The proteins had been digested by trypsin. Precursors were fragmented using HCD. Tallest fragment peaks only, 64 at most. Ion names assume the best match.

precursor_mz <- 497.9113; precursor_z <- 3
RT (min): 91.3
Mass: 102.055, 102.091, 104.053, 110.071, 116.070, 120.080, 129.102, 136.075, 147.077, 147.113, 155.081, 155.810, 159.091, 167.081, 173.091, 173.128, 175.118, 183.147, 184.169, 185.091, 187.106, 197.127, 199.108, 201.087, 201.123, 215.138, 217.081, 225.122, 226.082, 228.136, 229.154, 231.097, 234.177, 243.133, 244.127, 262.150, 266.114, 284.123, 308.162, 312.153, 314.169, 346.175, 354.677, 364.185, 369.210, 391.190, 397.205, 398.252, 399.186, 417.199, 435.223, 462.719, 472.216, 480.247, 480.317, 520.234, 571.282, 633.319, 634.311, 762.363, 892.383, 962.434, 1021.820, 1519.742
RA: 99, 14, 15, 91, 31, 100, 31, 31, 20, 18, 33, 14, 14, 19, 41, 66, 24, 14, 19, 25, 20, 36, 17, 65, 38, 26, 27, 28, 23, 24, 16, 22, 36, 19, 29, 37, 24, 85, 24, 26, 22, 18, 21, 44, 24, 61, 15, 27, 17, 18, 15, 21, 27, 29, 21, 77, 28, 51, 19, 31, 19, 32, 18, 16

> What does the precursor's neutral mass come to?
With 1.00728 as the proton mass, (m/z − 1.00728) × 3 = 1490.712 Da.

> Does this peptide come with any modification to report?
No, none.

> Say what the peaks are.
102.06	imm(E)
173.13	a2
175.12	y1
201.12	b2
262.15	y2
314.17	int. IAE
391.19	y3
399.19	b4-H2O
417.20	b4
520.23	y4
633.32	y5
762.36	y6
962.43	y8

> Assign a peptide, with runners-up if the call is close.
SIDTIAEELEESR 0.99

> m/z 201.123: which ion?
The ion observed at m/z 201.123 is b2. It represents the first 2 residues (SI), charge 1+.

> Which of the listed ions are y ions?
y1, y2, y3, y4, y5, y6 and y8.